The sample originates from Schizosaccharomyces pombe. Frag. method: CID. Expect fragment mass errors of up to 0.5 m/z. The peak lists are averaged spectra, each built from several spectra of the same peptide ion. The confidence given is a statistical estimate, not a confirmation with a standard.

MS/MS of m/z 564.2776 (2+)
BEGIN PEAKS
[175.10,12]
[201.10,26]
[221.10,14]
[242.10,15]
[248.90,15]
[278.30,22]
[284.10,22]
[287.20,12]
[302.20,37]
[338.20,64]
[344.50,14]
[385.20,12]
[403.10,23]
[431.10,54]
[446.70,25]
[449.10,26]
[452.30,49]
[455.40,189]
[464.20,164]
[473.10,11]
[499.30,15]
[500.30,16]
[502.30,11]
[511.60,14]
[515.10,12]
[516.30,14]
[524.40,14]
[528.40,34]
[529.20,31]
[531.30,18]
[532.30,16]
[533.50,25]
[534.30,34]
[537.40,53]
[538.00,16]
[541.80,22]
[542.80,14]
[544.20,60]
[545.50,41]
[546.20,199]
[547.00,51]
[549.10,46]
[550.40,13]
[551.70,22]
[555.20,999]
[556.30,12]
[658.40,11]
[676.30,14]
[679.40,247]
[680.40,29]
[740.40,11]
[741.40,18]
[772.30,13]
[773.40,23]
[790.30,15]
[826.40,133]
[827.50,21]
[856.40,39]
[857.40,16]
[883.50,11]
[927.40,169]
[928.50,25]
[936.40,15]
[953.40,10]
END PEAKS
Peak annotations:
338.20,y2+ +YR
452.30,y3+ +N
679.40,y5+ +IN
826.40,y6+ +F
927.40,y7+ +T
464.20,y7++
201.10,b2+ +AE
302.20,b3+ +T
449.10,b4+ +F
455.40,y7-H2O++
284.10,b3-H2O+
544.20,b5-H2O+
773.40,b7-NH3+
534.30,a5+
555.20,precursor-H2O++
680.40,y5+ M+1
827.50,y6+ M+1
928.50,y7+ M+1
Candidate peptides:
1) AETFINNYR, 0.99
Molecular formula: C50H74N14O16 | Calculated mass: 1126.5407 Da | Matched intensity: 68% | Cleavages seen: 5 of 8 | Source protein: Large ribosomal subunit protein uL30A (rlp7, P17937) | Location: 54-62 | Organism: Schizosaccharomyces pombe | Stretches of unproven order: A1-E2, I5-N6, Y8-R9